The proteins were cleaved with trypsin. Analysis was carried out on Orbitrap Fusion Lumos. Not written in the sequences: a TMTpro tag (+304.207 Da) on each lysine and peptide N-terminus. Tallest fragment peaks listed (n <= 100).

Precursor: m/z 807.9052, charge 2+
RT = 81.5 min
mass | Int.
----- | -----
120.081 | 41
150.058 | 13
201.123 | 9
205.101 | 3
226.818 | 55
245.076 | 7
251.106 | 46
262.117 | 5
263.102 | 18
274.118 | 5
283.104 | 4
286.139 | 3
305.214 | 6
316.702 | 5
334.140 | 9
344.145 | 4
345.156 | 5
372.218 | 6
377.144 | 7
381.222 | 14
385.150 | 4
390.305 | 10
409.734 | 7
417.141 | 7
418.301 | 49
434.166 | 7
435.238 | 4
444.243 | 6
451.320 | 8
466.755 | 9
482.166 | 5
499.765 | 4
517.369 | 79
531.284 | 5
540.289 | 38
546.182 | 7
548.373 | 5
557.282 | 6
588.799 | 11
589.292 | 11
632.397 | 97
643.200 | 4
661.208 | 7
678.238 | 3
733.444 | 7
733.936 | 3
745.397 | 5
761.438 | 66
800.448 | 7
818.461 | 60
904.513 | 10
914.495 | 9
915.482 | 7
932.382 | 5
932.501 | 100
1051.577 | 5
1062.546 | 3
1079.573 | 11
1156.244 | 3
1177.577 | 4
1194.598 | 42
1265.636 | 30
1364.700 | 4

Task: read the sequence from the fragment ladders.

The neutral mass calculated from the precursor m/z 807.9052 and charge 2+ is 1613.796 Da.

b ladder, starting at 1.007 for a proton, read from the N-terminus:
b1 418.301: +417.294 = L/I with the terminal +304.21
b2 517.369: +99.068 = V
b3 632.397: +115.028 = D
b4 761.438: +129.041 = E
b5 818.461: +57.023 = G
b6 932.501: +114.040 = N
b7 1079.573: +147.072 = F
b8 1194.598: +115.025 = D
b9 1265.636: +71.038 = A
b10 1364.700: +99.064 = V
MH+ minus water minus the last b ion: 232.09 = a mass that would fit M + T

So far the sequence reads LVDEGNFDAV[gap 232.09], with masses in place of the unread parts. Leu and Ile weigh the same, so both are written L.

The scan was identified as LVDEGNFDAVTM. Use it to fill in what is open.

- TM: calculated 232.088, observed 232.09
The whole peptide comes to 1613.793 Da, against 1613.796 measured.

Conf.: secure
Fragment assignments:
Imm-F: 120.08
y1: 150.06
int(VT): 201.12
int(DE): 245.08
y2: 251.11
int(NF): 262.12
int(FD): 263.10
int(DAV): 286.14
cleaved tag: 305.21
int(FDA): 334.14
int(VDE): 344.15
int(NFD): 377.14
a1: 390.31
b1: 418.30
int(GNFD): 434.17
b2: 517.37
b3: 632.40
a4: 733.44
b4: 761.44
b5-18: 800.45
b5: 818.46
a6: 904.51
b6-18: 914.50
b6-17: 915.48
b6: 932.50
a7: 1051.58
b7-17: 1062.55
b7: 1079.57
b8-17: 1177.58
b8: 1194.60
b9: 1265.64
b10: 1364.70